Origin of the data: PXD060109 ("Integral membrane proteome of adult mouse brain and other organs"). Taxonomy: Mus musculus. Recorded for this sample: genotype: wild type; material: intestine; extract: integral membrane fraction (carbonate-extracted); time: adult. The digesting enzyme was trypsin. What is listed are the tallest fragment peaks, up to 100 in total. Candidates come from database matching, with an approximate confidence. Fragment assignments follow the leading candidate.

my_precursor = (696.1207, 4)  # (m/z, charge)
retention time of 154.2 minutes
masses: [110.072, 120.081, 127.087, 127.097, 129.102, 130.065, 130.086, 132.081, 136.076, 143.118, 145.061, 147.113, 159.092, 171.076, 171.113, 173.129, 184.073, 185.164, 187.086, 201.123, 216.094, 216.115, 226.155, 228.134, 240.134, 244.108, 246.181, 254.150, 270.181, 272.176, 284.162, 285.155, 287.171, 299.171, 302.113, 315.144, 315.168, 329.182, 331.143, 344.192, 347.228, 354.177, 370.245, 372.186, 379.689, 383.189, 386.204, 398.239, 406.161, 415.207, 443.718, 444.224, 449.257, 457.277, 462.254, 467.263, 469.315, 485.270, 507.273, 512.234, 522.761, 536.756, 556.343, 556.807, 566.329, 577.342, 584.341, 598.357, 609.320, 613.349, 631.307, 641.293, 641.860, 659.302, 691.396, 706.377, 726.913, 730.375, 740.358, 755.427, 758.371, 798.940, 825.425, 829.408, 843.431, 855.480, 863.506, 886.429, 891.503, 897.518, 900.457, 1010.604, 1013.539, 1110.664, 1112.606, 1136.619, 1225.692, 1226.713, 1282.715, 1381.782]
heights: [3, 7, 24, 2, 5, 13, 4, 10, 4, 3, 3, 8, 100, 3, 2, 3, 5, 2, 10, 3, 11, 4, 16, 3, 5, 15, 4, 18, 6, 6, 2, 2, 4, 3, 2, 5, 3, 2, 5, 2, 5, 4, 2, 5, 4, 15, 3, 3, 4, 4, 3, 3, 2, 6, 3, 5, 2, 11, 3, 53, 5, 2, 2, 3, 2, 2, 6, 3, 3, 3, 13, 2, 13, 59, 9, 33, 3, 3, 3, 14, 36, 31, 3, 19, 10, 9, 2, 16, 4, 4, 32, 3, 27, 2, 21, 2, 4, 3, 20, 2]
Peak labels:
110.072: imm. H
120.081: imm. F
127.087: a1
129.102: y1-H2O
130.086: y1-NH3
143.118: int VA-CO
145.061: int SG
147.113: y1
159.092: imm. W
171.113: int VA
173.129: int IS-CO
201.123: int IS
216.115: int GW-CO
226.155: a2
228.134: int VAG
244.108: int GW
246.181: y2
254.150: b2
270.181: int VGL
285.155: int GAVG
315.144: int AGW
315.168: int SGAV
329.182: int ISGA
347.228: y3
383.189: b3
406.161: int EEF
444.224: int GWIS
462.254: y4
507.273: y9²⁺
512.234: b4
556.807: y10²⁺
609.320: y5
613.349: y11²⁺
631.307: a5
641.293: b5-H2O
641.860: y12²⁺
659.302: b5
691.396: y13²⁺
706.377: y6
726.913: y14²⁺
730.375: a6
740.358: b6-H2O
755.427: y15²⁺
758.371: b6
798.940: y16²⁺
825.425: y7-H2O
829.408: b7
843.431: y7
855.480: y17²⁺
886.429: b8
900.457: y8
1013.539: y9
1112.606: y10
1225.692: y11
1282.715: y12
1381.782: y13
Rank 1: [Carbamidomethyl]-PVEEFVAGWISGAVGLVLGHPFDTVK
Certainty: moderate, 75%
Not ruled out: other - very low, 25%